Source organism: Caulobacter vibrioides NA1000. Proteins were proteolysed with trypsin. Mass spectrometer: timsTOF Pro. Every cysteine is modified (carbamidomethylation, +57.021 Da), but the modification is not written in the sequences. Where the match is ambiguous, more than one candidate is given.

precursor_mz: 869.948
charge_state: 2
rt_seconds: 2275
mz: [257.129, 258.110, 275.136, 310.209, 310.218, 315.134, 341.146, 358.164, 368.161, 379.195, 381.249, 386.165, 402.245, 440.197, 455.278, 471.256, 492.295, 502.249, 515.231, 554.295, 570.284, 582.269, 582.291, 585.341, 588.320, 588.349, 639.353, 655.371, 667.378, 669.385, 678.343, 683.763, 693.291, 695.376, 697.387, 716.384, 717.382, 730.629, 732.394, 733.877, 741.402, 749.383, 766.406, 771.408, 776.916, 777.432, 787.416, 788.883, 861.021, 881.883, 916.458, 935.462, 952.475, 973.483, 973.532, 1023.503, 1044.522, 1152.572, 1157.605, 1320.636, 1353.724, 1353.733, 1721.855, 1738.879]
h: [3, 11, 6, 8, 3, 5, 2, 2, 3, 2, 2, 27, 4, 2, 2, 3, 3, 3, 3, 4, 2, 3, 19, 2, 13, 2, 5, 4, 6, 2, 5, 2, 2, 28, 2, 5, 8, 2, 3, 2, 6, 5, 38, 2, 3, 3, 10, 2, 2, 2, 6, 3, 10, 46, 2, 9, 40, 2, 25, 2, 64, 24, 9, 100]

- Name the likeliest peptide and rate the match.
  ADAQPVLAGQ[Deamidated]AQWLNR
How sure: 99%
Runners-up: none found

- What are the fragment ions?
  b3: 258.110
internal PVL: 310.209
b4-H2O: 368.161
internal PVLA: 381.249
b4: 386.165
y3: 402.245
a6: 554.295
b6: 582.291
y4: 588.320
a7: 667.378
b7-NH3: 678.343
b7: 695.376
y5: 716.384
y13^2+: 741.402
b8-NH3: 749.383
b8: 766.406
y14^2+: 776.916
y6: 787.416
y7: 916.458
b10-NH3: 935.462
b10: 952.475
y8: 973.483
b11: 1023.503
y9: 1044.522
y10: 1157.605
b13-NH3: 1320.636
y12: 1353.724
p: 1738.879